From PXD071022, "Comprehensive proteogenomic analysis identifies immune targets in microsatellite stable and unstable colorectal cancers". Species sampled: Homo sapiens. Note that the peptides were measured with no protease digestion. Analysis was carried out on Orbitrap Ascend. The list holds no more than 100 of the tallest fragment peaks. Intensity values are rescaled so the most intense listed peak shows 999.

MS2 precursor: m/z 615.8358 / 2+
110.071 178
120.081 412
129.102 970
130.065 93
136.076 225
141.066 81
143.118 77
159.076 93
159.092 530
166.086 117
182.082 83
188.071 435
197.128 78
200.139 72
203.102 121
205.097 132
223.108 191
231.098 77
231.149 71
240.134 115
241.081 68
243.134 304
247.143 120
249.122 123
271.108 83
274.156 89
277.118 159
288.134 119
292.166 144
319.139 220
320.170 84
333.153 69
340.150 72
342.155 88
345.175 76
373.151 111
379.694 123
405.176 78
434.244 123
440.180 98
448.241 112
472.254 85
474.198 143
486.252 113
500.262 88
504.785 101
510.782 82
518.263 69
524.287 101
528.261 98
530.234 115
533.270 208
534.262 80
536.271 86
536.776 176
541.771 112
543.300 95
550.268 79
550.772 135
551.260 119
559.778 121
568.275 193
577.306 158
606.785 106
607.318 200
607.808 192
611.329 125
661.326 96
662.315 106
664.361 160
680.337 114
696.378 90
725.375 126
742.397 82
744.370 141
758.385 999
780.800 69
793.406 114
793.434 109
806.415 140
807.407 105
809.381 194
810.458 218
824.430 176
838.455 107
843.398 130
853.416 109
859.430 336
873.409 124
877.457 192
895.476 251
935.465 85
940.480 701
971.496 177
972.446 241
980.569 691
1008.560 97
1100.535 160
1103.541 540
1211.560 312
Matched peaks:
mz,ion
166.086,y(1) +F
223.108,y(2) +G
320.170,b(2) +RY
611.329,b(4) +YK
725.375,b(5) +N
838.455,b(6) +I
895.476,b(7) +G
448.241,b(7)^2
1008.560,b(8) +L
504.785,b(8)^2
205.097,y(2)-H2O
524.287,b(9)-H2O^2
810.458,a(6)
980.569,a(8)
607.318,prec-NH3^2
120.081,imm F
136.076,imm Y
Peptide: RYYKNIGLGF - fairly confident
PTMs: none; Monoisotopic mass: 1229.6557 Da; Precursor mass error: +1.1 ppm; Share of listed intensity explained: 19%; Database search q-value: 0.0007; Protein: Small ribosomal subunit protein uS17 (RPS11, P62280); Protein positions: 35-44; Organism: Homo sapiens; Order not shown by the fragments: R1-Y2, Y3-K4
Probable co-eluting peptide: KYFEKQFEL, 2+, precursor 616.32. Ions: b(2) 292.166, y(4) 536.271, b(4) 568.275, y(5) 664.361, y(6) 793.406, b(6) 824.430, y(7) 940.480, b(7) 971.496, b(8) 1100.535, y(8) 1103.541